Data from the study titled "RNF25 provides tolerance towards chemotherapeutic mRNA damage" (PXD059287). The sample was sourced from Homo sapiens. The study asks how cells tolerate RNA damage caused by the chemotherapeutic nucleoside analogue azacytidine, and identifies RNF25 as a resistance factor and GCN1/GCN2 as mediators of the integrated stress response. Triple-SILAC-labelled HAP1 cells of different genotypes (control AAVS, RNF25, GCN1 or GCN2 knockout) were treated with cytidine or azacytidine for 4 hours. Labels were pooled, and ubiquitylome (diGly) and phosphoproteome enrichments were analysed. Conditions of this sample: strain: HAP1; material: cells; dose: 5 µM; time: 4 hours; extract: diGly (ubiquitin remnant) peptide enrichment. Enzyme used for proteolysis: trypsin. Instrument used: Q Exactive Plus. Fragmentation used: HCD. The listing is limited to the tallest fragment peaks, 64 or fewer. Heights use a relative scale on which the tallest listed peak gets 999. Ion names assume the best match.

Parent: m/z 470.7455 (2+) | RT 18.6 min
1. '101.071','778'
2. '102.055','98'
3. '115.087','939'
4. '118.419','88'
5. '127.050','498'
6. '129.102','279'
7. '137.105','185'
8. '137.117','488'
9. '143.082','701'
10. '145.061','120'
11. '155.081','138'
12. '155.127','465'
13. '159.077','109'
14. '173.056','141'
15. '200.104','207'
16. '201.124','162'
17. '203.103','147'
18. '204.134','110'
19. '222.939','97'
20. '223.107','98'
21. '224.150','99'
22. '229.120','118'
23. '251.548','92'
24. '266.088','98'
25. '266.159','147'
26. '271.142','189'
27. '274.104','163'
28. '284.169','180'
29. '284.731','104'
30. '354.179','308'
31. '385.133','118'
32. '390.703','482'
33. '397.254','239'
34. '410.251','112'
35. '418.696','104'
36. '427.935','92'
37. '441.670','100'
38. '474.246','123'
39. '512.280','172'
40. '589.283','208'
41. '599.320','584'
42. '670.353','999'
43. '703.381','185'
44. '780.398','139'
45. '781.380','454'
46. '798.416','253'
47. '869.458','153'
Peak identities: 155.127 [y1+]; 284.169 [y2+]; 397.254 [y3+]; 512.280 [y4+]; 599.320 [y5+]; 670.353 [y6+]; 798.416 [y7+]; 869.458 [y8+]; 143.082 [b2+]; 271.142 [b3+]; 137.117 [y1-H2O+]; 266.159 [y2-H2O+]; 780.398 [y7-H2O+]; 781.380 [y7-NH3+]; 390.703 [y7-H2O++]; 115.087 [a2+]; 159.077 [int AS]; 200.104 [int AQ]; 201.124 [int DL-CO]; 229.120 [int DL]; 274.104 [int ASD]; 101.071 [imm(Q)]; 102.055 [imm(E)]
Shortlist:
  AAQASDLEK(+8), confident
Modifications: a heavy SILAC label on K9 | Calculated mass: 939.4753 Da | Explained intensity: 69% | Cleavages seen: 8 of 8 | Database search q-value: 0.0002 | Protein: Transaldolase (TALDO1, P37837) | Species: Homo sapiens | Precursor neutral mass: 939.476 Da | Stretches of unproven order: none